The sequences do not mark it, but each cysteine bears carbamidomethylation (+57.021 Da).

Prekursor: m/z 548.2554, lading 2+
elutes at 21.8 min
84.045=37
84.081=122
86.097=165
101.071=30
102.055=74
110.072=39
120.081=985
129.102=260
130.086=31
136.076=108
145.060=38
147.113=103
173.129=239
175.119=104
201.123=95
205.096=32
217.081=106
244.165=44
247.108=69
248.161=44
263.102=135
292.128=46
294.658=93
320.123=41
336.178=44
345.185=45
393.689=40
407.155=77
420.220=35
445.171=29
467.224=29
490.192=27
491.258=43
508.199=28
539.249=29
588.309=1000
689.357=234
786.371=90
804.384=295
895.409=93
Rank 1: FGSDTPRCR (0.95)
Modifications: only the fixed ones
Monoisotopic mass: 1094.4927 Da
Mass error: +3.2 ppm
Explained intensity: 65%
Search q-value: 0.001
Observed mass: 1094.496 Da
Order not shown by the fragments: F1-G2, R7-C8
Matched peaks: 588.309: y4 | 120.081: F immonium | 804.384: y6 | 689.357: y5 | 217.081: int DT | 175.119: y1 | 294.658: y4(2+) | 786.371: y6-H2O | 407.155: b4 | 292.128: b3 | 345.185: y5(2+) | 336.178: y5-H2O(2+) | 491.258: y3 | 393.689: y6-H2O(2+) | 145.060: int GS | 205.096: b2 | 539.249: precursor-H2O(2+) | 508.199: b5 | 490.192: b5-H2O

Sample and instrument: Pellets lysed in LDS buffer with bead-beating, short SDS-PAGE, single-band in-gel reduction, iodoacetamide alkylation and trypsin digestion. NanoLC C18 60 min gradient on a Q Exactive HF, Top20 data-dependent acquisition, spectral counting. Sample conditions: organism: Frankia alni; strain: ACN14a. Cleaved with trypsin. Mass spectrometer used: Q Exactive HF.